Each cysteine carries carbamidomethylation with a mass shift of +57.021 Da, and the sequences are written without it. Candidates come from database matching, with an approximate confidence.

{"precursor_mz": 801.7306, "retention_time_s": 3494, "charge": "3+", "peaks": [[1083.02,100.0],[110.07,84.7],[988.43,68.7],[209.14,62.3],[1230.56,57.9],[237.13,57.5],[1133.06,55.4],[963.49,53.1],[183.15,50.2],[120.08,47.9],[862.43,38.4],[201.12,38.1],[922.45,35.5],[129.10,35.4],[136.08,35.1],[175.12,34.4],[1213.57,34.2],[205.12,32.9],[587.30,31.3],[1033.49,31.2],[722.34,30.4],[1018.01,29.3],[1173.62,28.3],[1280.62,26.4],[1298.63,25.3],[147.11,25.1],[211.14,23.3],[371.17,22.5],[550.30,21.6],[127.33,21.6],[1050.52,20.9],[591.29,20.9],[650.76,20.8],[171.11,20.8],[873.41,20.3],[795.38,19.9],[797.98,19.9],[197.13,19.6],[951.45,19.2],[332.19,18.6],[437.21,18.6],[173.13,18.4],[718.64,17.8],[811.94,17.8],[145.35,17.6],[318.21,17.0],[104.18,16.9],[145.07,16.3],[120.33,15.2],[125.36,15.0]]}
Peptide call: ASEHATYIDIEPITGITMQANK, 90%
Molecular formula: C104H167N27O36S
Theoretical neutral mass: 2402.1788 Da
Error: -3.7 ppm
Intensity explained: 31%
Backbone bonds with an ion: 8 of 21
Source protein: Lysosome membrane protein 2-like (LOC116293645, A0A6P8HPG7)
Location: 383-404
Measured neutral mass: 2402.170 Da
Order not fixed by the main ion series: A1-I8, I10-E11, P12-I13, G15-T17, M18-Q19, A20-N21
Annotation: immonium H = 110.07 | y(1)-H2O = 129.10 | immonium Y = 136.08 | y(1) = 147.11 | y(3) = 332.19 | b(8)++ = 437.21 | y(5) = 591.29 | y(8) = 862.43 | b(8) = 873.41 | y(9) = 963.49 | b(9) = 988.43 | y(11) = 1173.62 | b(11) = 1230.56
Further peaks fit a co-eluting peptide: MGLSYQSLGDFANAK, charge 2, m/z 801.39; its peaks: y(5) = 550.30 | y(7) = 722.34 | y(9) = 922.45 | y(10) = 1050.52 | y(11) = 1213.57

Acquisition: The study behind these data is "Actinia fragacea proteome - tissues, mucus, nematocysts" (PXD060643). The origin of the sample is Actinia fragacea. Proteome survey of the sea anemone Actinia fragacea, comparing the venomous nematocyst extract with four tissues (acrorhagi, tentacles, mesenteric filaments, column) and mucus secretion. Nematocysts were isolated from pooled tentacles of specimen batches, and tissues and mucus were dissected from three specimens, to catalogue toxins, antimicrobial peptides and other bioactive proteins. Digested with trypsin. MS instrument: Q Exactive HF.